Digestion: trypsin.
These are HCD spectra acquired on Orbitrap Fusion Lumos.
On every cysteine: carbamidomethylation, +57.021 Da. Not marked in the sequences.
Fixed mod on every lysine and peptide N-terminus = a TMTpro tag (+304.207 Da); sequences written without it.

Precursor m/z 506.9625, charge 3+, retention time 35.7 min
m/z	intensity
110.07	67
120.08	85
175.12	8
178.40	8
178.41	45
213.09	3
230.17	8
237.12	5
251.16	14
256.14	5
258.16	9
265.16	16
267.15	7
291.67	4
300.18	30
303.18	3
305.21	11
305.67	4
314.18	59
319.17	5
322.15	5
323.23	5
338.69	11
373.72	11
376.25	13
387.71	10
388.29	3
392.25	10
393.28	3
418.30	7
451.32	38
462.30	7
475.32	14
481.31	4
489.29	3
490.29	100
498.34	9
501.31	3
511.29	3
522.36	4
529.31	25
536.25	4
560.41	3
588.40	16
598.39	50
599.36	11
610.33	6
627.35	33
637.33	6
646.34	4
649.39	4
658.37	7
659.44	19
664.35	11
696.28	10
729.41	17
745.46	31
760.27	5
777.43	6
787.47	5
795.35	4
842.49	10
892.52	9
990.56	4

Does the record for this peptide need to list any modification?
No, none.

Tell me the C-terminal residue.
K = lysine.

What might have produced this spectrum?
ANHFFFK
Assignment confidence: 0.99

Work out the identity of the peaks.
m/z 451.32: y1
m/z 598.39: y2
m/z 745.46: y3
m/z 892.52: y4
m/z 376.25: b1
m/z 490.29: b2
m/z 627.35: b3
m/z 314.18: b3^2
m/z 387.71: b4^2
m/z 610.33: b3-17
m/z 305.67: b3-17^2
m/z 462.30: a2
m/z 599.36: a3
m/z 110.07: imm(H)
m/z 120.08: imm(F)
m/z 305.21: cleaved tag

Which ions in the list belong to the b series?
b1, b2, b3 and b4.

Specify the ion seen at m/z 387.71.
The peak at m/z 387.71 is assigned to b4^2, which represents the first 4 residues (ANHF), charge 2+.

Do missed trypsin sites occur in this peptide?
None.

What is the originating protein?
RNA polymerase-associated protein CTR9 homolog (CTR9, Q6PD62), residues 276 to 282.